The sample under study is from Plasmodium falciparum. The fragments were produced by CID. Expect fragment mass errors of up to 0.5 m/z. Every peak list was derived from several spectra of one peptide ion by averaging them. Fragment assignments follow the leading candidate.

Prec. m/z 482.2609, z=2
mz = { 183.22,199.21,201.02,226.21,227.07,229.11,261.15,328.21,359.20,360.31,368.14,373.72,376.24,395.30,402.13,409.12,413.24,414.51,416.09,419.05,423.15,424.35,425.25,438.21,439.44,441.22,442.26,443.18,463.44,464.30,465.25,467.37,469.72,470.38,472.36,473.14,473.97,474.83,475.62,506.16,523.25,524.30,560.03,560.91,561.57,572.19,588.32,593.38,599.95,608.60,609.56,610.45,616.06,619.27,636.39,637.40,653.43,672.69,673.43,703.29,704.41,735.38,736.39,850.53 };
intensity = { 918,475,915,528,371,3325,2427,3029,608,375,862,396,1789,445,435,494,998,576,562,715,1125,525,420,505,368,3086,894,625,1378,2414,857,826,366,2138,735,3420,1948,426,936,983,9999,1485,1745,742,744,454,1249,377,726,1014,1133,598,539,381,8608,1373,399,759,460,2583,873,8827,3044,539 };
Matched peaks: y2 +NK (261.15) | y3 +D (376.24) | y4 +F (523.25) | y5 +I (636.39) | y6 +V (735.38) | y6 2+ (368.14) | y7 +D (850.53) | b2 +LD (229.11) | b3 +V (328.21) | b4 +I (441.22) | b5 +F (588.32) | b6 +D (703.29) | y5-NH3 (619.27) | b4-H2O (423.15) | a2 (201.02) | a4 (413.24) | p-H2O 2+ (473.14) | b4 isotope (442.26) | y4 isotope (524.30) | y5 isotope (637.40) | b6 isotope (704.41) | y6 isotope (736.39)
Proposed peptide: LDVIFDNK, secure